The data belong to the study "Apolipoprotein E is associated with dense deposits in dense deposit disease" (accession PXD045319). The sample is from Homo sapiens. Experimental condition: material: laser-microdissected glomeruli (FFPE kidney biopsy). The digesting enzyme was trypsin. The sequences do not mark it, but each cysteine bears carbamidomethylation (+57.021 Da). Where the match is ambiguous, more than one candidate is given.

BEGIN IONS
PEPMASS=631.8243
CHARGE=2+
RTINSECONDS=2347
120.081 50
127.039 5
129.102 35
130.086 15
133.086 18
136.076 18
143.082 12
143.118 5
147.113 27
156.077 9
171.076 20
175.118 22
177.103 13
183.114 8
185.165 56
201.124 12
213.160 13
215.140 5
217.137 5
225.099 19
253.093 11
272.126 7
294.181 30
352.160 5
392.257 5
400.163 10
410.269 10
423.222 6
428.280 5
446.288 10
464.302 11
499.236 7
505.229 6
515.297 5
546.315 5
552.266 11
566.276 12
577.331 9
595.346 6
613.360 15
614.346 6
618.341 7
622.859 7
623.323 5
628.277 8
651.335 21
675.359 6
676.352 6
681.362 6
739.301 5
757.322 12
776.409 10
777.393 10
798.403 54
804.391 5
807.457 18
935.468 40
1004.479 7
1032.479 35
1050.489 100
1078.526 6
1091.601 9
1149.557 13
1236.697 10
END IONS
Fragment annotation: {"147.113": "y1", "294.181": "y2", "423.222": "y3", "552.266": "y4", "651.335": "y5", "798.403": "y6", "935.468": "y7", "1050.489": "y8", "1149.557": "y9", "213.160": "b2", "129.102": "y1-H2O", "130.086": "y1-NH3", "1032.479": "y8-H2O", "566.276": "y9-H2O 2+", "185.165": "a2", "225.099": "int(N(+0.98)H-CO)", "253.093": "int(N(+0.98)H)", "352.160": "int(VN(+0.98)H)", "400.163": "int(N(+0.98)HF)", "505.229": "int(FVEE)", "120.081": "Imm-F"}
Interpretation: LVN(+0.98)HFVEEFK [99%]
PTMs: deamidation on N3; Calculated mass: 1261.6343 Da; Precursor mass error: -0.2 ppm; Protein match: Heat shock 70 kDa protein 1A (HSPA1A, P0DMV8); Position in protein: 237-246; Organism: Homo sapiens; Neutral mass: 1261.634 Da; Stretches of unproven order: none